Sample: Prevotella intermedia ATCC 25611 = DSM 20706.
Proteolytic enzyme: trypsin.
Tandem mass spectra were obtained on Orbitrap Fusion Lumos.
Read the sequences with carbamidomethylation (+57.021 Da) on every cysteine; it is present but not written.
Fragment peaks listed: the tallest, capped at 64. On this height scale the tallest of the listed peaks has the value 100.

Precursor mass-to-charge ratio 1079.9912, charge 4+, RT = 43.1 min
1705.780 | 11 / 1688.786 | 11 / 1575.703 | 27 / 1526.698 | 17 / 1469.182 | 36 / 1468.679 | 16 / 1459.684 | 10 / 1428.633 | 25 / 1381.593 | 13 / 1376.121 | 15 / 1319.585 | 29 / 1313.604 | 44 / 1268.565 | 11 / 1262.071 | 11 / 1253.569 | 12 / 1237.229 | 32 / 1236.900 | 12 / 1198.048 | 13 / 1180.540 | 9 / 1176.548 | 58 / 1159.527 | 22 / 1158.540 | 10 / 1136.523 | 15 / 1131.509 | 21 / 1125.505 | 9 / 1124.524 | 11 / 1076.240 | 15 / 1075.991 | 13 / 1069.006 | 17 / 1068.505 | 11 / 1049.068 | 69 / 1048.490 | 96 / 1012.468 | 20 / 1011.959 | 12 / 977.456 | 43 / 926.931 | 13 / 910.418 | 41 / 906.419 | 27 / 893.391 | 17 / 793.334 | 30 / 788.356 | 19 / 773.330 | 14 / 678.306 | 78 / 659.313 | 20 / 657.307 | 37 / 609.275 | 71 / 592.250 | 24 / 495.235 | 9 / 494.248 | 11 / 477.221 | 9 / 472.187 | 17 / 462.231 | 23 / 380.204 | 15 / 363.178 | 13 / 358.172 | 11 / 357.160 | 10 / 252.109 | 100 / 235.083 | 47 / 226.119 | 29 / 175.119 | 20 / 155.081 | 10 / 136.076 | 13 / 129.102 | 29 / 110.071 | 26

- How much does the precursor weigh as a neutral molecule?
  4315.936 Da [(m/z − 1.00728) × 4].

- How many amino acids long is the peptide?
  Its length is 38 residues.

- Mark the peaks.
  175.12 -> y1, 462.23 -> y4, 678.31 -> y6, 793.33 -> y7, 906.42 -> y8, 977.46 -> y9, 1048.49 -> y10, 1176.55 -> y11, 1313.60 -> y12, 657.31 -> y12++, 1428.63 -> y13, 1575.70 -> y14, 788.36 -> y14++, 1688.79 -> y15, 1011.96 -> y18++, 1068.51 -> y19++, 1262.07 -> y22++, 1319.59 -> y23++, 1376.12 -> y24++, 1468.68 -> y26++, 1136.52 -> y30+++, 1236.90 -> y33+++, 252.11 -> b2, 380.20 -> b3, 494.25 -> b4, 609.28 -> b5, 910.42 -> b8, 1381.59 -> b12, 1158.54 -> y11-H2O, 1159.53 -> y11-NH3, 1459.68 -> y26-H2O++, 235.08 -> b2-NH3, 363.18 -> b3-NH3, 477.22 -> b4-NH3, 592.25 -> b5-NH3, 893.39 -> b8-NH3, 495.24 -> b9-H2O++, 155.08 -> int. PG, 226.12 -> int. PQ, 357.16 -> int. PQM, 358.17 -> int. KND, 472.19 -> int. PQMD, 110.07 -> immonium H, 136.08 -> immonium Y, 1012.47 -> y18++ isotope, 1069.01 -> y19++ isotope, 1237.23 -> y33+++ isotope, 1469.18 -> y26++ isotope

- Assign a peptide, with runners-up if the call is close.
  {"NHKNDPGFPQMDGKLDEEELGNYLFDHQAALDSEGTER": "99%"}

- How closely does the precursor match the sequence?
  A theoretical m/z of 1079.9911 puts the error at +0.1 ppm.

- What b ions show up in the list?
  b2, b3, b4, b5, b8 and b12.

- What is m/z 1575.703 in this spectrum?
  The m/z 1575.703 peak is y14, meaning the last 14 residues (FDHQAALDSEGTER), charge 1+.